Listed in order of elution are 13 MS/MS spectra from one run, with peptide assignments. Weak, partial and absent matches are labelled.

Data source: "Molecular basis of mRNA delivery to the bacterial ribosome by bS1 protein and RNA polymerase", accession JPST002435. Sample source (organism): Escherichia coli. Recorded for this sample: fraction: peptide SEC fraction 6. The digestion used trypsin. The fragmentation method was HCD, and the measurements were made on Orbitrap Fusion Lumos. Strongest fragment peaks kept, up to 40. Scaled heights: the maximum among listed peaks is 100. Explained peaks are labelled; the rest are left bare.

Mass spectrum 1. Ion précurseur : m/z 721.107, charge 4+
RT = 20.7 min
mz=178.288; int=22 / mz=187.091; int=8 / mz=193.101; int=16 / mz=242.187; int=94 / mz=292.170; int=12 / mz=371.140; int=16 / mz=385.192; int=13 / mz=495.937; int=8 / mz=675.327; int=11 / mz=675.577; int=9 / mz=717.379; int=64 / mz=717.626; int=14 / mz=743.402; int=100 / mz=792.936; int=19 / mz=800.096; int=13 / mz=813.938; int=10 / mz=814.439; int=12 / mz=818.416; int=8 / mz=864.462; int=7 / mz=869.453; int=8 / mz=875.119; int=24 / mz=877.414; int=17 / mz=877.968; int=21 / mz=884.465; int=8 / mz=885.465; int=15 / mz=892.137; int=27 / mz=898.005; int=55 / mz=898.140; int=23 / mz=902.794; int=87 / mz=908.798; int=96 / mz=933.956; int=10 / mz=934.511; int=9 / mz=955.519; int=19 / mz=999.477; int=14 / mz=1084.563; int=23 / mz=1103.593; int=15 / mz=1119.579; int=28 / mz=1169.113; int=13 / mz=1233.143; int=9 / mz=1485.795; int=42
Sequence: no confident match

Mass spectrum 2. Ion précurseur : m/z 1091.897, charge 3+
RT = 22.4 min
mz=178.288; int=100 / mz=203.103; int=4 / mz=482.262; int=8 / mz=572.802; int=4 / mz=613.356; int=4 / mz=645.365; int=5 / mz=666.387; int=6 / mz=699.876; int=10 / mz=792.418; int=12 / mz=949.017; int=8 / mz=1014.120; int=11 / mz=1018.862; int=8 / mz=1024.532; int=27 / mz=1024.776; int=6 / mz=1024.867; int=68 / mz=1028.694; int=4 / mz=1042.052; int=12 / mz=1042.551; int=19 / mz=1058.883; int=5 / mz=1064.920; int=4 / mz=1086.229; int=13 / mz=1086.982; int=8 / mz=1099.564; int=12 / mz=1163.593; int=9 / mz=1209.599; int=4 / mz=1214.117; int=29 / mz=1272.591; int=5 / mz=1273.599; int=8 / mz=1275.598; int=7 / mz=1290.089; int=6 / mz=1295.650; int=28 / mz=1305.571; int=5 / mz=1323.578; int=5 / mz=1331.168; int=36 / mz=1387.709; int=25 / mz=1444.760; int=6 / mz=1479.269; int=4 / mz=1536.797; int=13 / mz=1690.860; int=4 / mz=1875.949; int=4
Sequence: no reliable match

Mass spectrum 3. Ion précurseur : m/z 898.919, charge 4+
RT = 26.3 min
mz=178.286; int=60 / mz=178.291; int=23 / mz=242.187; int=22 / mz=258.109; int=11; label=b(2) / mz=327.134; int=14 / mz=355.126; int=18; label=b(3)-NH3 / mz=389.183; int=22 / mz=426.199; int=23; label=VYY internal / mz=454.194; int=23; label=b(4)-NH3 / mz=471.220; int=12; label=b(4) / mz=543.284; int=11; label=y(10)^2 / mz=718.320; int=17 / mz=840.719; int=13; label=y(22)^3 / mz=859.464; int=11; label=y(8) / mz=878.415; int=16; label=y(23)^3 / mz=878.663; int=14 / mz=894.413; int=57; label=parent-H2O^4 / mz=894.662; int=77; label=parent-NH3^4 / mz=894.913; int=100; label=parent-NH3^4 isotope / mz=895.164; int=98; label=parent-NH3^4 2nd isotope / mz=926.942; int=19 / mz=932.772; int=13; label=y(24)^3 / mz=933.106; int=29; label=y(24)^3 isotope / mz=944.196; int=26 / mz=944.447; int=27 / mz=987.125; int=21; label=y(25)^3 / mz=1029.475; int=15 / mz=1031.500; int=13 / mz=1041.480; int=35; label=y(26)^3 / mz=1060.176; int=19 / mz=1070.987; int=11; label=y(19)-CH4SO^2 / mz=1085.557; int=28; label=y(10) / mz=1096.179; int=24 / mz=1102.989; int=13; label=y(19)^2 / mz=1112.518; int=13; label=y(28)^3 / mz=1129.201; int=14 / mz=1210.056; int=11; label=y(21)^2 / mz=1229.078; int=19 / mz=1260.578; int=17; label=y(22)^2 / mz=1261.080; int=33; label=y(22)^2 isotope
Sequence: QENVYYYITTLNENYHM(+15.99)PAM(+15.99)PEGAEEGIRK
Certainty: very likely
Matched intensity: 67% | Bond coverage: 10 of 29 | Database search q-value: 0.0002 | Protein: Pyruvate dehydrogenase E1 component (aceE, P0AFG9) | Protein's organism: Escherichia coli | Order not shown by the fragments: Q1-E2, N3-V4, T10-L11, N12-M20, P21-E22, G23-K30

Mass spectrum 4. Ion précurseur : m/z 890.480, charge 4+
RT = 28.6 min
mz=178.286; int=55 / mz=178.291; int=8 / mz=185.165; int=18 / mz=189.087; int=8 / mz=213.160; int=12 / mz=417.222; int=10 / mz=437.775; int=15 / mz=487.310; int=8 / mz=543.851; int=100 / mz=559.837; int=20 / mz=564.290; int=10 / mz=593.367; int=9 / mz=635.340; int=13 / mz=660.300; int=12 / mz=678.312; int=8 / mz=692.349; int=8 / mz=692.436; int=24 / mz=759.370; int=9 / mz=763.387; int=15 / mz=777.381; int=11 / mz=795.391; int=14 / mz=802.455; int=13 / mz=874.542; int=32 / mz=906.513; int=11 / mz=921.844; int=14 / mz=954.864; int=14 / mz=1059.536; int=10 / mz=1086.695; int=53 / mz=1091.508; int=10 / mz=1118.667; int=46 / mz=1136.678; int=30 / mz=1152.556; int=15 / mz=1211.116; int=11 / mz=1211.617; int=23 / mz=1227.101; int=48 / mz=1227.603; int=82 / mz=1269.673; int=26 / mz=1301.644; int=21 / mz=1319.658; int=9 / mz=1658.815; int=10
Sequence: no peptide assigned

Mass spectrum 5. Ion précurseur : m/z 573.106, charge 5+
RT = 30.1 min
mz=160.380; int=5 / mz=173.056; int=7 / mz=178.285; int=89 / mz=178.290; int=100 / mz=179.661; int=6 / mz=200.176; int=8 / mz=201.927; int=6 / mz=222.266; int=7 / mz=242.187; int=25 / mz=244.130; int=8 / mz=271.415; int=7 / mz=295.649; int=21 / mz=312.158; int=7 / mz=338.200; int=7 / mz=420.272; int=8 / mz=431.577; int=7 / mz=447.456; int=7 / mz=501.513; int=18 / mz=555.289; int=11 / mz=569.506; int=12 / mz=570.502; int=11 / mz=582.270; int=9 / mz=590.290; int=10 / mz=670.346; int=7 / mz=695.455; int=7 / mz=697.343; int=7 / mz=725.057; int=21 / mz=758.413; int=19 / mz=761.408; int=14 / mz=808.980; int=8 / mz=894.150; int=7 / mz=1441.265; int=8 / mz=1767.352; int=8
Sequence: unidentified

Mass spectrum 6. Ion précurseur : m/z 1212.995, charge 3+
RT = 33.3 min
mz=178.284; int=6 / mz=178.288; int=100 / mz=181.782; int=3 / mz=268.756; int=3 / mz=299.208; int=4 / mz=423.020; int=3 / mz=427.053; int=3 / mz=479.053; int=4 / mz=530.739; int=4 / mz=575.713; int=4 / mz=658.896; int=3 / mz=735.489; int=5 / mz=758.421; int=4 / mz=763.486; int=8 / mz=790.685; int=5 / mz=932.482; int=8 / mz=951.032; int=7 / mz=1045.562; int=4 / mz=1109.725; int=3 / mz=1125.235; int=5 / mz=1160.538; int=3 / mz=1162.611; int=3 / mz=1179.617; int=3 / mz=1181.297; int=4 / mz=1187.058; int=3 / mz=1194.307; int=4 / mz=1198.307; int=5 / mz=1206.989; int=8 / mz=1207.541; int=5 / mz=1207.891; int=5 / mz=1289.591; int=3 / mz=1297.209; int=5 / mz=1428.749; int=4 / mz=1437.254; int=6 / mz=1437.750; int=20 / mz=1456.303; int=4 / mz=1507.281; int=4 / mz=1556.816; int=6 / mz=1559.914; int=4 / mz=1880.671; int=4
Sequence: not identified

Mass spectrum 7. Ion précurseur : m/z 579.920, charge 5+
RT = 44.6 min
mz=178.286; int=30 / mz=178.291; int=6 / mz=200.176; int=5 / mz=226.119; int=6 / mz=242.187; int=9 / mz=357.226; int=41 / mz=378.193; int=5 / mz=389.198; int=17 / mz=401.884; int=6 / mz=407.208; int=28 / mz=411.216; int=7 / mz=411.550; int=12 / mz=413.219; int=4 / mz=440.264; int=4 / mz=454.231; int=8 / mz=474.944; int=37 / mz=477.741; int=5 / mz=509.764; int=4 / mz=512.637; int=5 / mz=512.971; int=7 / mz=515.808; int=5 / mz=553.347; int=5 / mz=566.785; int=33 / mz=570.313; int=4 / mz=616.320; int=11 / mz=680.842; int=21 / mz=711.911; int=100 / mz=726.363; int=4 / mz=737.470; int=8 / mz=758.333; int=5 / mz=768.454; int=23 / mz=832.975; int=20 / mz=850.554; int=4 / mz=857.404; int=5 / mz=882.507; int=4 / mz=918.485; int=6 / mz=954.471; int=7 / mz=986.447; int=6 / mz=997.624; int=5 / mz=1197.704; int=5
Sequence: no confident match

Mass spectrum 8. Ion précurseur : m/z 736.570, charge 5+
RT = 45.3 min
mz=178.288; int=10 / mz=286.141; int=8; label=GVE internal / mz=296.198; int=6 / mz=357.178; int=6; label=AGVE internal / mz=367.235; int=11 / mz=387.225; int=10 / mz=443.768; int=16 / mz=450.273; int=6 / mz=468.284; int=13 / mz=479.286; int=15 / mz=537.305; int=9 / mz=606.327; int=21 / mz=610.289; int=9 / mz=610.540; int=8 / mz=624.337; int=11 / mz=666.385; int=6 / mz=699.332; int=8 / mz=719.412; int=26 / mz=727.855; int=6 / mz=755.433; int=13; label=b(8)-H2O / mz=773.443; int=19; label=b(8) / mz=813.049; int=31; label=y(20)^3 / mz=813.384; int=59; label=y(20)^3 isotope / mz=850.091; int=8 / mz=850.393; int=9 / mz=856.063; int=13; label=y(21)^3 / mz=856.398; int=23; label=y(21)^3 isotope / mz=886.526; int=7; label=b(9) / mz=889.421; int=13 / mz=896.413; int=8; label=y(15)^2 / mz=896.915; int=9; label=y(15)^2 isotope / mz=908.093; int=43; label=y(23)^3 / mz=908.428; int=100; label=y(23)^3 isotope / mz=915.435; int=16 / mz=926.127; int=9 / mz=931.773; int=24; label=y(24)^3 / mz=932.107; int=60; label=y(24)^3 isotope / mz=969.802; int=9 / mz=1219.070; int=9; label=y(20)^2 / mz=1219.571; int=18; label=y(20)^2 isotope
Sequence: TSSLSILAIAGVEPYQEKPGEEYMNEAQLAHFR
Certainty: toss-up

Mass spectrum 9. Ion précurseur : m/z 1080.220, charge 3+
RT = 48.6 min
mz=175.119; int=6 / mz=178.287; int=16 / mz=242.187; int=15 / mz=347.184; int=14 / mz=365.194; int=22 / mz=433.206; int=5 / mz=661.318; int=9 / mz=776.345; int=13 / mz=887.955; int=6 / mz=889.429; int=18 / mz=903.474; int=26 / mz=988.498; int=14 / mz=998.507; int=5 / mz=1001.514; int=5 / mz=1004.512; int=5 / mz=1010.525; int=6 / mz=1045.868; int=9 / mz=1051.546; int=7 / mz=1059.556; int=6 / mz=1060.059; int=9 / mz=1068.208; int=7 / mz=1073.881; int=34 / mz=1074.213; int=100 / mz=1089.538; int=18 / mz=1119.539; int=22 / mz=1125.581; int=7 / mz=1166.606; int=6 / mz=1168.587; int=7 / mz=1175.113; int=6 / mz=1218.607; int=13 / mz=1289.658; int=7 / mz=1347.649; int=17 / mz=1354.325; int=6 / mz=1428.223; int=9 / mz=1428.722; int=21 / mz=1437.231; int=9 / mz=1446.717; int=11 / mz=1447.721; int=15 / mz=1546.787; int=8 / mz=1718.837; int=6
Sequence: no reliable match

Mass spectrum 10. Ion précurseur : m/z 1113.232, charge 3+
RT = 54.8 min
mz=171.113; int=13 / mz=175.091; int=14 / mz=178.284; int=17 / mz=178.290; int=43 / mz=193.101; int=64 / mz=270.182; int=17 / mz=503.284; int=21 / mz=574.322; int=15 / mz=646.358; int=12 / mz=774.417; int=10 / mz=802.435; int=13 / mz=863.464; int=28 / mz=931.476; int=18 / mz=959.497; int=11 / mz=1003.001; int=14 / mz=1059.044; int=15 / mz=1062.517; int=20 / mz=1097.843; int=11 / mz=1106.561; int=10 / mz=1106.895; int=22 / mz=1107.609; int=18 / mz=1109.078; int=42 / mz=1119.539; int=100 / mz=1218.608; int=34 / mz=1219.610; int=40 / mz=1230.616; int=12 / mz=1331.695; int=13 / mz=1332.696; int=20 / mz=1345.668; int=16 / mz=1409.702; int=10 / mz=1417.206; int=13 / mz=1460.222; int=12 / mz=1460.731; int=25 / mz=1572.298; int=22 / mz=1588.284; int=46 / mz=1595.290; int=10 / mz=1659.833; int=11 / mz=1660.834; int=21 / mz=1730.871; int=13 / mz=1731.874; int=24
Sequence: no confident match

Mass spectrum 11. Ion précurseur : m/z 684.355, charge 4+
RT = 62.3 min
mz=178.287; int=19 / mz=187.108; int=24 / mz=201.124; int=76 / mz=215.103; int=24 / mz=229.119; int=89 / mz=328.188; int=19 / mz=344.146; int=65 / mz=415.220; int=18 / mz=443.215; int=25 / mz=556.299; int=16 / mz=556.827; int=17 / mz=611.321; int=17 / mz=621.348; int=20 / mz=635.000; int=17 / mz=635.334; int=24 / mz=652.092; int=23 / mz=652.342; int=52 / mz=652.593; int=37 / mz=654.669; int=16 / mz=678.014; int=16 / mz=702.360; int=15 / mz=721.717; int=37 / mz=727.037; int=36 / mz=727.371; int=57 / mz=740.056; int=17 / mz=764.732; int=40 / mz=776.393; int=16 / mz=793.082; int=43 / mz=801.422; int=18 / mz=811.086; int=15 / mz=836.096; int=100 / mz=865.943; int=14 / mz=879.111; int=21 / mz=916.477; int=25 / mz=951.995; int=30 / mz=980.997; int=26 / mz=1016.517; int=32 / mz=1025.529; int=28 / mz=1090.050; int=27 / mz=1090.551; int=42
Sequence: no confident match

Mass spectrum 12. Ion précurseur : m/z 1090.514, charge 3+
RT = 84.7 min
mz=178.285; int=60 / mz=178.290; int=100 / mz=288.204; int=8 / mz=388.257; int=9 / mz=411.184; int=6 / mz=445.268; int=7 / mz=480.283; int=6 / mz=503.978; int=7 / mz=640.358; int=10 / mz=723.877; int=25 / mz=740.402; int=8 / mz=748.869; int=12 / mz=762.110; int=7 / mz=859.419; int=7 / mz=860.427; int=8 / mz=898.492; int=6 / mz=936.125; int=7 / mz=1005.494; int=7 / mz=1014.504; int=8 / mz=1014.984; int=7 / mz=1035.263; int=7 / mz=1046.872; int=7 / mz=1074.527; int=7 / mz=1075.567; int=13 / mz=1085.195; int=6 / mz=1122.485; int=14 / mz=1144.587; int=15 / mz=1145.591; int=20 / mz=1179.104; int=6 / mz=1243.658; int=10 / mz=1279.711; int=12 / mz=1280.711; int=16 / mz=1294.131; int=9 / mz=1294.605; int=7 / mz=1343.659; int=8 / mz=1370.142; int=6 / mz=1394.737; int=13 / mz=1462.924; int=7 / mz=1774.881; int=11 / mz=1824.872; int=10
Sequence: not identified

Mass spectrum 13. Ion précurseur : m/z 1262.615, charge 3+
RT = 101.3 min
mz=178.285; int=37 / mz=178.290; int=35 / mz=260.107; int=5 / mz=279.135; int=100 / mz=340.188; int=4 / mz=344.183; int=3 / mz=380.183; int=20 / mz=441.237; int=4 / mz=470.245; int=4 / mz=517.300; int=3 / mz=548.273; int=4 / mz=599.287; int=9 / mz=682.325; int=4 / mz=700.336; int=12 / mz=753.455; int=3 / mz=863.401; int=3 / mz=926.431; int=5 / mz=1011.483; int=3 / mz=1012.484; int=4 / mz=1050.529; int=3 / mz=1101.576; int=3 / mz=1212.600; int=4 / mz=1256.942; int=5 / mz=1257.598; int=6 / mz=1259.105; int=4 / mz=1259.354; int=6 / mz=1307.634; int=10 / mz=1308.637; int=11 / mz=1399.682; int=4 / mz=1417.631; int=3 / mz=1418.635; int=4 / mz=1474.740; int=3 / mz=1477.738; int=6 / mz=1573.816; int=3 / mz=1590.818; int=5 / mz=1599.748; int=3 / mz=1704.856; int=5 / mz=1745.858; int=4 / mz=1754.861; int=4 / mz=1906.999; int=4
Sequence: unassigned